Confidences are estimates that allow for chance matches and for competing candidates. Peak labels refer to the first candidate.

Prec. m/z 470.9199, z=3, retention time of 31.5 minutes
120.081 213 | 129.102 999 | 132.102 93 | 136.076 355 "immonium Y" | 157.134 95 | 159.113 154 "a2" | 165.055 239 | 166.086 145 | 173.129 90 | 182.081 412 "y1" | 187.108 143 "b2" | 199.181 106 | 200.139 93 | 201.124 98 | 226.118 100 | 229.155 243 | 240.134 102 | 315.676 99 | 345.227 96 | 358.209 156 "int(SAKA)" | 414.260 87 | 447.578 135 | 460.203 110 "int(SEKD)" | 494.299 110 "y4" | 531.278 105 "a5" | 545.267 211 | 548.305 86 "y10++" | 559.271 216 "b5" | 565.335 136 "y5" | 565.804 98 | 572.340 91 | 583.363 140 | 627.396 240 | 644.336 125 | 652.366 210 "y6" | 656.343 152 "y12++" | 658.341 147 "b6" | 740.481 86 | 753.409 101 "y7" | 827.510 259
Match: VSEKDVTSAKALY (confident, 99%)
Bonds covered: 9 of 12
Order not shown by the fragments: K4-D5, K10-L12

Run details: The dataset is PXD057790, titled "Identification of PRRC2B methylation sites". The origin of the sample is Homo sapiens. Recorded for this sample: strain: HEK 293T; extract: chymotrypsin digest. Protease: chymotrypsin. Instrument: Q Exactive, HCD.